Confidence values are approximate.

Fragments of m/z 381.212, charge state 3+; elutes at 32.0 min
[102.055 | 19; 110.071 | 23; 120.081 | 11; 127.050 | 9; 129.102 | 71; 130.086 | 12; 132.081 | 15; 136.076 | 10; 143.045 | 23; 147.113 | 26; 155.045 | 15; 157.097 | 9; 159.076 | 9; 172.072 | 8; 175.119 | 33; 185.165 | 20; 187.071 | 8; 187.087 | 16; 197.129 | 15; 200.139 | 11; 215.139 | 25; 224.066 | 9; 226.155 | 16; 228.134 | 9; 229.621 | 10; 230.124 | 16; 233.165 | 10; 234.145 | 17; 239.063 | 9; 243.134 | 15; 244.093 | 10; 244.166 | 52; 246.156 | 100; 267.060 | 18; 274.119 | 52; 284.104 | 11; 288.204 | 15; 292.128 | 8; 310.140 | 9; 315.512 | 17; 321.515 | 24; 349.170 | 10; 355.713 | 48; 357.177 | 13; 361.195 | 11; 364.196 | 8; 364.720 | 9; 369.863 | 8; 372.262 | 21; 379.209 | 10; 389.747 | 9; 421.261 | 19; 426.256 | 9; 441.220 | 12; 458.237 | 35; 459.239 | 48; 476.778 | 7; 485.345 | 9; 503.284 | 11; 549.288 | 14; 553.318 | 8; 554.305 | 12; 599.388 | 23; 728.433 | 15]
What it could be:
* NGELENIKPK: 0.99
Calculated monoisotopic mass: 1140.6139 Da
Measured neutral mass: 1140.614 Da
Order not shown by the fragments: N1-G2
Fragment annotation:
102.055 immonium E
129.102 y1-H2O
130.086 y1-NH3
147.113 y1
155.045 b2-NH3
172.072 b2
226.155 y2-H2O
244.166 y2
355.713 y6-H2O(2+)
357.177 internal LEN
364.720 y6(2+)
372.262 y3
421.261 y7(2+)
441.220 b8-NH3(2+)
476.778 y8-H2O(2+)
485.345 y4
599.388 y5
728.433 y6

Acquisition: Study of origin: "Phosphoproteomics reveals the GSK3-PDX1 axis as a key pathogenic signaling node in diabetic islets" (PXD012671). The study's record names Homo sapiens and Mus musculus. Recorded for this sample: material: pancreatic islets. Protease: trypsin. Fragmentation was carried out by HCD, with Q Exactive as the instrument.